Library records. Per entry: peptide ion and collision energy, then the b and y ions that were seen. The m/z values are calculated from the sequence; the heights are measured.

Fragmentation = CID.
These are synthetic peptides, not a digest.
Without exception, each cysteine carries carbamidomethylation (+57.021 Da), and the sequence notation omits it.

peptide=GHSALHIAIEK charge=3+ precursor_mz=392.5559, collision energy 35
productMz=147.113 RelativeIntensity=148 id=y1
productMz=195.088 RelativeIntensity=421 id=b2
productMz=195.123 RelativeIntensity=421 id=y3^2
productMz=233.624 RelativeIntensity=3 id=b5^2
productMz=276.155 RelativeIntensity=60 id=y2
productMz=282.120 RelativeIntensity=31 id=b3
productMz=287.184 RelativeIntensity=77 id=y5^2
productMz=302.154 RelativeIntensity=756 id=b6^2
productMz=353.157 RelativeIntensity=21 id=b4
productMz=355.713 RelativeIntensity=191 id=y6^2
productMz=358.696 RelativeIntensity=317 id=b7^2
productMz=389.239 RelativeIntensity=2 id=y3
productMz=412.255 RelativeIntensity=91 id=y7^2
productMz=447.774 RelativeIntensity=234 id=y8^2
productMz=450.756 RelativeIntensity=191 id=b9^2
productMz=460.277 RelativeIntensity=536 id=y4
productMz=466.241 RelativeIntensity=150 id=b5
productMz=491.290 RelativeIntensity=1000 id=y9^2
productMz=515.277 RelativeIntensity=258 id=b10^2
productMz=559.819 RelativeIntensity=4 id=y10^2
productMz=573.361 RelativeIntensity=492 id=y5
productMz=603.300 RelativeIntensity=227 id=b6
productMz=710.420 RelativeIntensity=45 id=y6
productMz=716.384 RelativeIntensity=22 id=b7
productMz=787.421 RelativeIntensity=25 id=b8
productMz=823.504 RelativeIntensity=14 id=y7
productMz=900.505 RelativeIntensity=12 id=b9

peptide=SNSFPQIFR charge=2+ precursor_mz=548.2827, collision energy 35
productMz=175.119 RelativeIntensity=17 id=y1
productMz=202.082 RelativeIntensity=105 id=b2
productMz=289.114 RelativeIntensity=68 id=b3
productMz=322.187 RelativeIntensity=125 id=y2
productMz=330.695 RelativeIntensity=66 id=y5^2
productMz=404.229 RelativeIntensity=28 id=y6^2
productMz=435.271 RelativeIntensity=44 id=y3
productMz=436.183 RelativeIntensity=101 id=b4
productMz=447.745 RelativeIntensity=18 id=y7^2
productMz=504.767 RelativeIntensity=13 id=y8^2
productMz=533.235 RelativeIntensity=6 id=b5
productMz=563.330 RelativeIntensity=25 id=y4
productMz=660.383 RelativeIntensity=1000 id=y5
productMz=661.294 RelativeIntensity=299 id=b6
productMz=774.378 RelativeIntensity=48 id=b7
productMz=807.451 RelativeIntensity=149 id=y6
productMz=894.483 RelativeIntensity=209 id=y7
productMz=921.446 RelativeIntensity=15 id=b8
productMz=1008.526 RelativeIntensity=1 id=y8

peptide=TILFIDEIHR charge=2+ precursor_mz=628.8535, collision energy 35
productMz=215.139 RelativeIntensity=187 id=b2
productMz=312.178 RelativeIntensity=82 id=y2
productMz=328.223 RelativeIntensity=151 id=b3
productMz=391.711 RelativeIntensity=19 id=y6^2
productMz=425.262 RelativeIntensity=89 id=y3
productMz=465.246 RelativeIntensity=92 id=y7^2
productMz=475.292 RelativeIntensity=103 id=b4
productMz=521.788 RelativeIntensity=1000 id=y8^2
productMz=554.305 RelativeIntensity=166 id=y4
productMz=578.330 RelativeIntensity=32 id=y9^2
productMz=588.376 RelativeIntensity=53 id=b5
productMz=669.331 RelativeIntensity=395 id=y5
productMz=703.403 RelativeIntensity=49 id=b6
productMz=782.416 RelativeIntensity=464 id=y6
productMz=832.445 RelativeIntensity=36 id=b7
productMz=929.484 RelativeIntensity=476 id=y7
productMz=945.529 RelativeIntensity=27 id=b8
productMz=1042.568 RelativeIntensity=360 id=y8
productMz=1082.588 RelativeIntensity=97 id=b9

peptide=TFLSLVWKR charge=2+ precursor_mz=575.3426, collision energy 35
productMz=175.119 RelativeIntensity=82 id=y1
productMz=249.123 RelativeIntensity=369 id=b2
productMz=303.214 RelativeIntensity=78 id=y2
productMz=351.227 RelativeIntensity=53 id=y5^2
productMz=362.207 RelativeIntensity=96 id=b3
productMz=394.742 RelativeIntensity=74 id=y6^2
productMz=449.239 RelativeIntensity=71 id=b4
productMz=451.285 RelativeIntensity=884 id=y7^2
productMz=488.287 RelativeIntensity=55 id=b8^2
productMz=489.293 RelativeIntensity=445 id=y3
productMz=524.819 RelativeIntensity=165 id=y8^2
productMz=562.324 RelativeIntensity=78 id=b5
productMz=588.362 RelativeIntensity=563 id=y4
productMz=661.392 RelativeIntensity=69 id=b6
productMz=701.446 RelativeIntensity=262 id=y5
productMz=788.478 RelativeIntensity=1000 id=y6
productMz=847.471 RelativeIntensity=32 id=b7
productMz=901.562 RelativeIntensity=702 id=y7
productMz=975.566 RelativeIntensity=51 id=b8
productMz=1048.630 RelativeIntensity=14 id=y8

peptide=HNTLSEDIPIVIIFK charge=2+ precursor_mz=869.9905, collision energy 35
productMz=252.109 RelativeIntensity=102 id=b2
productMz=294.181 RelativeIntensity=234 id=y2
productMz=353.157 RelativeIntensity=101 id=b3
productMz=399.175 RelativeIntensity=34 id=b7^2
productMz=407.265 RelativeIntensity=315 id=y3
productMz=415.281 RelativeIntensity=79 id=y7^2
productMz=455.717 RelativeIntensity=63 id=b8^2
productMz=466.241 RelativeIntensity=173 id=b4
productMz=504.243 RelativeIntensity=234 id=b9^2
productMz=520.349 RelativeIntensity=464 id=y4
productMz=529.336 RelativeIntensity=71 id=y9^2
productMz=553.273 RelativeIntensity=207 id=b5
productMz=560.785 RelativeIntensity=100 id=b10^2
productMz=610.320 RelativeIntensity=652 id=b11^2
productMz=619.418 RelativeIntensity=245 id=y5
productMz=637.374 RelativeIntensity=180 id=y11^2
productMz=666.862 RelativeIntensity=246 id=b12^2
productMz=682.315 RelativeIntensity=277 id=b6
productMz=723.404 RelativeIntensity=287 id=b13^2
productMz=732.502 RelativeIntensity=123 id=y6
productMz=744.440 RelativeIntensity=208 id=y13^2
productMz=796.938 RelativeIntensity=163 id=b14^2
productMz=797.342 RelativeIntensity=640 id=b7
productMz=801.461 RelativeIntensity=217 id=y14^2
productMz=829.555 RelativeIntensity=1000 id=y7
productMz=910.427 RelativeIntensity=833 id=b8
productMz=942.639 RelativeIntensity=438 id=y8
productMz=1007.479 RelativeIntensity=85 id=b9
productMz=1057.666 RelativeIntensity=261 id=y9
productMz=1120.563 RelativeIntensity=173 id=b10
productMz=1186.708 RelativeIntensity=182 id=y10
productMz=1219.632 RelativeIntensity=444 id=b11
productMz=1273.740 RelativeIntensity=378 id=y11
productMz=1332.716 RelativeIntensity=534 id=b12
productMz=1386.824 RelativeIntensity=166 id=y12
productMz=1445.800 RelativeIntensity=260 id=b13
productMz=1487.872 RelativeIntensity=401 id=y13
productMz=1592.868 RelativeIntensity=157 id=b14
productMz=1601.915 RelativeIntensity=77 id=y14

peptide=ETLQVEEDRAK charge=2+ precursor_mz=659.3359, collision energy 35
productMz=218.150 RelativeIntensity=22 id=y2
productMz=231.098 RelativeIntensity=26 id=b2
productMz=344.182 RelativeIntensity=29 id=b3
productMz=374.185 RelativeIntensity=453 id=y6^2
productMz=374.251 RelativeIntensity=453 id=y3
productMz=423.719 RelativeIntensity=35 id=y7^2
productMz=472.240 RelativeIntensity=106 id=b4
productMz=487.749 RelativeIntensity=119 id=y8^2
productMz=489.278 RelativeIntensity=239 id=y4
productMz=544.291 RelativeIntensity=608 id=y9^2
productMz=550.765 RelativeIntensity=7 id=b9^2
productMz=571.309 RelativeIntensity=113 id=b5
productMz=586.283 RelativeIntensity=72 id=b10^2
productMz=594.815 RelativeIntensity=374 id=y10^2
productMz=618.321 RelativeIntensity=350 id=y5
productMz=700.351 RelativeIntensity=60 id=b6
productMz=747.363 RelativeIntensity=1000 id=y6
productMz=829.394 RelativeIntensity=109 id=b7
productMz=846.432 RelativeIntensity=845 id=y7
productMz=944.421 RelativeIntensity=131 id=b8
productMz=974.490 RelativeIntensity=263 id=y8
productMz=1087.574 RelativeIntensity=96 id=y9
productMz=1100.522 RelativeIntensity=79 id=b9
productMz=1171.559 RelativeIntensity=147 id=b10
productMz=1188.622 RelativeIntensity=5 id=y10

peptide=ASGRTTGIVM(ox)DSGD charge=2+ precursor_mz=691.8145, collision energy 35
productMz=216.098 RelativeIntensity=2 id=b3
productMz=278.098 RelativeIntensity=35 id=y3
productMz=316.162 RelativeIntensity=2 id=b7^2
productMz=372.199 RelativeIntensity=36 id=b4
productMz=393.125 RelativeIntensity=97 id=y4
productMz=422.238 RelativeIntensity=10 id=b9^2
productMz=473.247 RelativeIntensity=60 id=b5
productMz=495.755 RelativeIntensity=48 id=b10^2
productMz=540.161 RelativeIntensity=484 id=y5
productMz=553.269 RelativeIntensity=172 id=b11^2
productMz=574.294 RelativeIntensity=177 id=b6
productMz=584.269 RelativeIntensity=32 id=y11^2
productMz=596.785 RelativeIntensity=261 id=b12^2
productMz=612.780 RelativeIntensity=113 id=y12^2
productMz=625.296 RelativeIntensity=200 id=b13^2
productMz=631.316 RelativeIntensity=80 id=b7
productMz=639.229 RelativeIntensity=708 id=y6
productMz=656.296 RelativeIntensity=41 id=y13^2
productMz=744.400 RelativeIntensity=1000 id=b8
productMz=752.313 RelativeIntensity=32 id=y7
productMz=809.335 RelativeIntensity=110 id=y8
productMz=843.468 RelativeIntensity=860 id=b9
productMz=910.382 RelativeIntensity=85 id=y9
productMz=990.504 RelativeIntensity=349 id=b10
productMz=1011.430 RelativeIntensity=36 id=y10
productMz=1105.531 RelativeIntensity=146 id=b11
productMz=1167.531 RelativeIntensity=12 id=y11
productMz=1192.563 RelativeIntensity=8 id=b12
productMz=1224.552 RelativeIntensity=18 id=y12
productMz=1249.584 RelativeIntensity=1 id=b13

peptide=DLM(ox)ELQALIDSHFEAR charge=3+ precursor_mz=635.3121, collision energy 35
productMz=188.103 RelativeIntensity=1 id=y3^2
productMz=229.118 RelativeIntensity=39 id=b2
productMz=246.156 RelativeIntensity=41 id=y2
productMz=330.167 RelativeIntensity=14 id=y5^2
productMz=373.683 RelativeIntensity=28 id=y6^2
productMz=375.199 RelativeIntensity=20 id=y3
productMz=376.154 RelativeIntensity=70 id=b3
productMz=431.196 RelativeIntensity=87 id=y7^2
productMz=487.738 RelativeIntensity=108 id=y8^2
productMz=505.196 RelativeIntensity=87 id=b4
productMz=522.267 RelativeIntensity=51 id=y4
productMz=544.280 RelativeIntensity=111 id=y9^2
productMz=579.799 RelativeIntensity=252 id=y10^2
productMz=618.280 RelativeIntensity=219 id=b5
productMz=643.828 RelativeIntensity=122 id=y11^2
productMz=659.326 RelativeIntensity=19 id=y5
productMz=691.835 RelativeIntensity=11 id=b12^2
productMz=700.370 RelativeIntensity=364 id=y12^2
productMz=746.339 RelativeIntensity=54 id=b6
productMz=746.358 RelativeIntensity=54 id=y6
productMz=764.891 RelativeIntensity=914 id=y13^2
productMz=765.369 RelativeIntensity=914 id=b13^2
productMz=817.376 RelativeIntensity=25 id=b7
productMz=829.890 RelativeIntensity=30 id=b14^2
productMz=838.409 RelativeIntensity=1000 id=y14^2
productMz=861.385 RelativeIntensity=66 id=y7
productMz=930.460 RelativeIntensity=38 id=b8
productMz=974.469 RelativeIntensity=24 id=y8
productMz=1043.544 RelativeIntensity=20 id=b9
productMz=1087.553 RelativeIntensity=9 id=y9
productMz=1158.571 RelativeIntensity=6 id=b10
productMz=1158.590 RelativeIntensity=6 id=y10
productMz=1245.603 RelativeIntensity=1 id=b11
productMz=1286.649 RelativeIntensity=1 id=y11
productMz=1382.662 RelativeIntensity=1 id=b12
productMz=1399.733 RelativeIntensity=1 id=y12

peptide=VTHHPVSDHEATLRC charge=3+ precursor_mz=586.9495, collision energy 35
productMz=179.048 RelativeIntensity=29 id=y1
productMz=201.123 RelativeIntensity=18 id=b2
productMz=238.124 RelativeIntensity=2 id=b4^2
productMz=275.144 RelativeIntensity=126 id=y4^2
productMz=335.150 RelativeIntensity=36 id=y2
productMz=336.185 RelativeIntensity=19 id=b6^2
productMz=338.182 RelativeIntensity=155 id=b3
productMz=375.184 RelativeIntensity=5 id=y6^2
productMz=437.214 RelativeIntensity=26 id=b8^2
productMz=443.714 RelativeIntensity=283 id=y7^2
productMz=448.234 RelativeIntensity=90 id=y3
productMz=475.241 RelativeIntensity=310 id=b4
productMz=501.227 RelativeIntensity=46 id=y8^2
productMz=505.744 RelativeIntensity=185 id=b9^2
productMz=544.743 RelativeIntensity=117 id=y9^2
productMz=549.281 RelativeIntensity=218 id=y4
productMz=570.265 RelativeIntensity=326 id=b10^2
productMz=572.294 RelativeIntensity=73 id=b5
productMz=594.277 RelativeIntensity=20 id=y10^2
productMz=605.784 RelativeIntensity=92 id=b11^2
productMz=620.318 RelativeIntensity=488 id=y5
productMz=642.804 RelativeIntensity=1000 id=y11^2
productMz=656.307 RelativeIntensity=32 id=b12^2
productMz=671.362 RelativeIntensity=46 id=b6
productMz=711.333 RelativeIntensity=915 id=y12^2
productMz=749.361 RelativeIntensity=309 id=y6
productMz=758.394 RelativeIntensity=15 id=b7
productMz=779.863 RelativeIntensity=175 id=y13^2
productMz=790.900 RelativeIntensity=82 id=b14^2
productMz=830.386 RelativeIntensity=42 id=y14^2
productMz=873.421 RelativeIntensity=164 id=b8
productMz=886.420 RelativeIntensity=79 id=y7
productMz=1001.447 RelativeIntensity=12 id=y8
productMz=1010.480 RelativeIntensity=16 id=b9
productMz=1088.479 RelativeIntensity=51 id=y9
productMz=1139.523 RelativeIntensity=1 id=b10
productMz=1187.547 RelativeIntensity=33 id=y10
productMz=1284.600 RelativeIntensity=48 id=y11